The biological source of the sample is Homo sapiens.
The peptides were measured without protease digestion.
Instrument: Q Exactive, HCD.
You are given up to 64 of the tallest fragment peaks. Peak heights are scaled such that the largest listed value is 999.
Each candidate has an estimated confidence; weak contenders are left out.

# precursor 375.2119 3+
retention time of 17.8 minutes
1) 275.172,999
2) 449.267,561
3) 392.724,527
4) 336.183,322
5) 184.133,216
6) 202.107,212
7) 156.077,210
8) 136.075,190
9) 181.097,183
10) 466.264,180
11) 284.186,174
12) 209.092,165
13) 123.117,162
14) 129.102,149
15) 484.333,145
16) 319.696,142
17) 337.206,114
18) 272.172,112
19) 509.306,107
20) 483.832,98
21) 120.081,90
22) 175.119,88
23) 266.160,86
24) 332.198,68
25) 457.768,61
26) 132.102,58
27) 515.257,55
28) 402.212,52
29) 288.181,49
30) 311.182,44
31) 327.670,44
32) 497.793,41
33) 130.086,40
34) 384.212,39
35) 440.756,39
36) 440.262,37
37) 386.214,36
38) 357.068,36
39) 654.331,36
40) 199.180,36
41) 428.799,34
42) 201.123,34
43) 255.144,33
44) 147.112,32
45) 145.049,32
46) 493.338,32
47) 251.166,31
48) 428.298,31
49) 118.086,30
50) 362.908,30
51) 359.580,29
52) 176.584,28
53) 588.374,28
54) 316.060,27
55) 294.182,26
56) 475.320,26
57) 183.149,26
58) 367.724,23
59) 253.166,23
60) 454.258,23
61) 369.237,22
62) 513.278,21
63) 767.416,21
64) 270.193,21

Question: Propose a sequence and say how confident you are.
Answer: EPLLRENPR 0.99

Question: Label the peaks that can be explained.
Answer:
y1: 175.119
b2-H2O: 209.092
y2-NH3: 255.144
y2: 272.172
y5-NH3²⁺: 327.670
y8³⁺: 332.198
y5²⁺: 336.183
y6-NH3²⁺: 384.212
y3: 386.214
y6²⁺: 392.724
y7-H2O²⁺: 440.262
y7-NH3²⁺: 440.756
y7²⁺: 449.267
y8²⁺: 497.793
int LREN: 513.278
y4: 515.257
y5-NH3: 654.331
y6-NH3: 767.416